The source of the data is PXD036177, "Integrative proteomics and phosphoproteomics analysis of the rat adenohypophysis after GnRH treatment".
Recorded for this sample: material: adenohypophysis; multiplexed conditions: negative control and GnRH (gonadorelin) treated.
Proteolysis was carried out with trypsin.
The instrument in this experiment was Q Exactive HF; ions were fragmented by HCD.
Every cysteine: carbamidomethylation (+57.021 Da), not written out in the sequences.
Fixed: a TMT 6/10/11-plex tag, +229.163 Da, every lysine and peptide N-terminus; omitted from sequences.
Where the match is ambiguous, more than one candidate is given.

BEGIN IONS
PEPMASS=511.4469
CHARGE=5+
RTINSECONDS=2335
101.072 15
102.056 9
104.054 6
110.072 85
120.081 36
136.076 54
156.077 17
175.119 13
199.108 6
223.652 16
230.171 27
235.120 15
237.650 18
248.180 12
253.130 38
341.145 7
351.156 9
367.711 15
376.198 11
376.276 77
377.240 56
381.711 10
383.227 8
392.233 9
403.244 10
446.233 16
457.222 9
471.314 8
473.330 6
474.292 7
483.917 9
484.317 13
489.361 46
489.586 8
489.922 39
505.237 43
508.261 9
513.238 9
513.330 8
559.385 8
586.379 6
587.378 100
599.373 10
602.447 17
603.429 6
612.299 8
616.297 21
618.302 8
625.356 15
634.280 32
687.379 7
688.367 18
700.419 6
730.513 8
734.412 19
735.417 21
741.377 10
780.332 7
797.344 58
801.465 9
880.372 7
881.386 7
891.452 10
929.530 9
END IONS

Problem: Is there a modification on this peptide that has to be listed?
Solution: Yes, record oxidation on M15.

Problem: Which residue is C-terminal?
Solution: That is histidine (H).

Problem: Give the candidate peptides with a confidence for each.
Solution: FFTHEPQDIHHFSPM[Oxidation]GFPH (0.85); FFTHEPQDIHHFSP[Oxidation]MGFPH (0.10)

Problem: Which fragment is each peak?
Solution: 101.072 (immonium Q); 102.056 (immonium E); 104.054 (immonium M); 110.072 (immonium H); 120.081 (immonium F); 156.077 (y(1)); 230.171 (whole tag); 235.120 (y(2)-H2O); 253.130 (y(2)); 341.145 (internal PQD); 351.156 (y(6)++); 377.240 (b(1)); 381.711 (b(4)++); 446.233 (b(5)++); 457.222 (y(4)); 616.297 (b(8)++); 618.302 (b(13)+++); 625.356 (b(3)); 741.377 (b(10)++); 891.452 (b(5))

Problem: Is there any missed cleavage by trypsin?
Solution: No, none.